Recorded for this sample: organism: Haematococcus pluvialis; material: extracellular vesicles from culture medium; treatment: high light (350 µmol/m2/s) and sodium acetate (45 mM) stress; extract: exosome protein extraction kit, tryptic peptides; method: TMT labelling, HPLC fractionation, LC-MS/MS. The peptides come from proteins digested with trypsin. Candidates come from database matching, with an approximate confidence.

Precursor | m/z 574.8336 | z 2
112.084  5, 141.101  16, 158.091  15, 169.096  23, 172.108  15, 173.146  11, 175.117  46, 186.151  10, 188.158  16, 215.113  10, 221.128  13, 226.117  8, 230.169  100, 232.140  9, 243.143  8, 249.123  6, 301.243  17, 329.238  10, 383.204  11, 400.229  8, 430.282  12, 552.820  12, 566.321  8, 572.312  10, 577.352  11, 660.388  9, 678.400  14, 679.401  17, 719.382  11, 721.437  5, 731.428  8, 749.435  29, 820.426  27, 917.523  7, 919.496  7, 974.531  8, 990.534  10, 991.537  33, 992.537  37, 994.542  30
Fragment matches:
175.117 → y1 +R
232.140 → y2 +G
400.229 → y4 +PA
572.312 → y6 +TA
719.382 → y7 +F
820.426 → y8 +T
329.238 → b1 +[TMT6plex]-V
430.282 → b2 +T
577.352 → b3 +F
678.400 → b4 +T
749.435 → b5 +A
917.523 → b7 +PA
158.091 → y1-NH3
215.113 → y2-NH3
383.204 → y4-NH3
660.388 → b4-H2O
731.428 → b5-H2O
301.243 → a1
721.437 → a5
566.321 → parent-NH3++
141.101 → internal-AP-CO
169.096 → internal-AP
221.128 → internal-TF-CO
226.117 → internal-PAG
249.123 → internal-TF
230.169 → intact tag
Top hit: [TMT6plex]-VTFTAPAGR
P(correct): 99%
Mods: a TMT 6/10/11-plex tag on the N-terminus; Elemental formula: C49[13C]4H86N13[15N]O14; Explained intensity: 67%; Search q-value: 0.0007; Protein: Uncharacterized protein (HaLaN_25535, A0A699ZX31); Measured neutral mass: 1147.653 Da; Order not fixed by the main ion series: P6-A7